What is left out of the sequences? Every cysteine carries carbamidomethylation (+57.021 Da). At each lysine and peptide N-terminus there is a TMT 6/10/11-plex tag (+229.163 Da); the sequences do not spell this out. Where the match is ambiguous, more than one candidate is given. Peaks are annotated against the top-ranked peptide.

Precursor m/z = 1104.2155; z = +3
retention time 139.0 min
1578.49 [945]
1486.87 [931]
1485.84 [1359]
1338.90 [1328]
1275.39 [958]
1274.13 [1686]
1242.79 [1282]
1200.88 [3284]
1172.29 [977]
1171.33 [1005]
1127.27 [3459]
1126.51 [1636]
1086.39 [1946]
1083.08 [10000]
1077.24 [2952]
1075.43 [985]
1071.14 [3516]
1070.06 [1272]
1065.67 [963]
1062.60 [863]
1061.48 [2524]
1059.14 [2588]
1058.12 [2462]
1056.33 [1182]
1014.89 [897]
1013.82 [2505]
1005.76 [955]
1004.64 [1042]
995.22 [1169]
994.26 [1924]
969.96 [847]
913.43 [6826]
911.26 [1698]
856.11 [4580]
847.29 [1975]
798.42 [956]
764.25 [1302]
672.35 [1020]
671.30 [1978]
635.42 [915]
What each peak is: 635.42 is y4; 764.25 is y5; 911.26 is y6; 1171.33 is y8; 1485.84 is y11; 1083.08 is y17^2+; 671.30 is b4; 1075.43 is b7; 798.42 is b12^2+; 856.11 is b13^2+; 913.43 is b14^2+; 1013.82 is b16^2+; 1127.27 is b18^2+; 1200.88 is b19^2+; 1274.13 is b20^2+; 1338.90 is b21^2+; 1061.48 is b17-18^2+; 672.35 is b4 13C; 1486.87 is y11 13C
ID: RAVDFQEAQSYADDNSLLFM[Oxidation]ETSAK 0.99
Formula: C138[13C]8H226N34[15N]2O49S; Calculated monoisotopic mass: 3309.6229 Da; Explained intensity: 60%; Bonds covered: 12 of 24; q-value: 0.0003; From protein: Ras-related protein Rab-5A (RAB5A, P20339); Location: 141-165; Neutral mass: 3309.625 Da; Residues whose order the peaks leave open: R1-D4, F5-E7, Q9-A12, N15-S16, T22-K25

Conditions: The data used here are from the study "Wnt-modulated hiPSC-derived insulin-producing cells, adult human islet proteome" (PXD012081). The sample was taken from Homo sapiens. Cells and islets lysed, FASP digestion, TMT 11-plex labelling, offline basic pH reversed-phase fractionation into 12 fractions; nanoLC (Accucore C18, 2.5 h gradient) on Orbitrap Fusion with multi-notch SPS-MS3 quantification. Cleavage enzyme: trypsin. Measured on Orbitrap Fusion (CID). Fragment m/z values are accurate only to about 0.5.